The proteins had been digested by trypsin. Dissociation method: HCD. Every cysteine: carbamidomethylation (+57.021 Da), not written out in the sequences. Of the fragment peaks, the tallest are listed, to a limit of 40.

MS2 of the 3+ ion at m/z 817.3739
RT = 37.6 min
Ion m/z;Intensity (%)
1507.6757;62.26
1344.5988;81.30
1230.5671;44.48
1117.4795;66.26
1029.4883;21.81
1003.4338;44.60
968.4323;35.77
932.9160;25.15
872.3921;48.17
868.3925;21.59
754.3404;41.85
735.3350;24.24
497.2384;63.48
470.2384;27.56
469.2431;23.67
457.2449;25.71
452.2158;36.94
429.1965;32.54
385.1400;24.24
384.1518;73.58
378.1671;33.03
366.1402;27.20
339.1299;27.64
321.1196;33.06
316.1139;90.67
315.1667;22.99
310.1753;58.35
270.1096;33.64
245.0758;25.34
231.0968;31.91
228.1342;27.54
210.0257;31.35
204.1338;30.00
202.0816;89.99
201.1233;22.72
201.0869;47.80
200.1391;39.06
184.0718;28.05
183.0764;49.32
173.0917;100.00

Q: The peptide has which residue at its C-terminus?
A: Lysine (K).

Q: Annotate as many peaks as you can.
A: {"a2": 173.0917, "b2-H2O": 183.0764, "internal SN-H2O": 184.0718, "internal NI-CO": 200.1391, "b2": 201.0869, "internal SN": 202.0816, "internal NI": 228.1342, "internal ED": 245.0758, "b3-H2O": 270.1096, "y2": 310.1753, "internal SNI": 315.1667, "internal AED": 316.1139, "b4-H2O": 384.1518, "b4-NH3": 385.1400, "internal IAED": 429.1965, "y3": 457.2449, "b5-H2O": 497.2384, "y5": 735.3350, "y11²⁺": 754.3404, "y13²⁺": 868.3925, "y6": 872.3921, "y14²⁺": 932.9160, "y15²⁺": 968.4323, "y7": 1003.4338, "y8": 1117.4795, "y9": 1230.5671, "y10": 1344.5988, "y11": 1507.6757}

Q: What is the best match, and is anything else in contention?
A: EASNIAEDIYNLNMHDYFYK (prob. 99%)

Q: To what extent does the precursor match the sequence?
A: Computed m/z 817.3705, giving +4.2 ppm error.

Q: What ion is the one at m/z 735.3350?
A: It is y5 at m/z 735.3350: the last 5 residues (DYFYK), charge 1+.

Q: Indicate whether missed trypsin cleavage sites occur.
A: Zero.

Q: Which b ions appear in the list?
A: b2.